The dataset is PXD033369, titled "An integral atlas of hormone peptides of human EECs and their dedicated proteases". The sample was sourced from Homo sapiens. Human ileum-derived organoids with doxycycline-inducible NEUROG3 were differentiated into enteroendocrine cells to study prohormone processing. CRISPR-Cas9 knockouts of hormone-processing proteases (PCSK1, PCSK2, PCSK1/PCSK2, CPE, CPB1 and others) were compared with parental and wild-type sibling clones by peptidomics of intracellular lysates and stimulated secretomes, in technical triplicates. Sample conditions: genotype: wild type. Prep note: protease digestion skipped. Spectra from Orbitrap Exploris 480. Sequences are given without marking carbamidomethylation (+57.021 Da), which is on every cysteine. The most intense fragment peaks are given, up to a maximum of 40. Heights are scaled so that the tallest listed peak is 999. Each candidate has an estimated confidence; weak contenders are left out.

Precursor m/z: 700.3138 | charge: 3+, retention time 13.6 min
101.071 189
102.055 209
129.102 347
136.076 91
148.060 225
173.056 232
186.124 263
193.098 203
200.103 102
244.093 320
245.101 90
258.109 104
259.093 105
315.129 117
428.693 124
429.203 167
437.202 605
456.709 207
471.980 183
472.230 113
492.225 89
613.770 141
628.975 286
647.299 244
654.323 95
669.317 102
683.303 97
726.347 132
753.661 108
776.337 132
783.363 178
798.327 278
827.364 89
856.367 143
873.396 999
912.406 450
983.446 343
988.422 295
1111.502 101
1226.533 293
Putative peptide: DGAGKPGAEEAQDPEGKGEQE (0.99)
Formula: C84H131N25O38; Monoisotopic mass: 2097.9087 Da; Backbone bonds with an ion: 11 of 20; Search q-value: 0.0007; From protein: Chromogranin-A (CHGA, P10645); Location: 278-298; Protein's organism: Homo sapiens; Neutral mass: 2097.920 Da; Stretches of unproven order: D1-G2, G4-A8, G16-Q20
Marked peaks:
ion	m/z
y1 +E	148.060
y6	647.299
y7 +E	776.337
y8 +P	873.396
y8 2+	437.202
y9 +D	988.422
b2 +DG	173.056
b3 +A	244.093
b8	654.323
b9 +E	783.363
b10 +E	912.406
b10 2+	456.709
b11 +A	983.446
b11 2+	492.225
b12 +Q	1111.502
b13 +D	1226.533
b13 2+	613.770
y2-H2O	258.109
y2-NH3	259.093
y8-NH3	856.367
y8-NH3 2+	428.693
int. GK	186.124
int. AQ	200.103
int. AQD	315.129
imm(Q)	101.071
imm(E)	102.055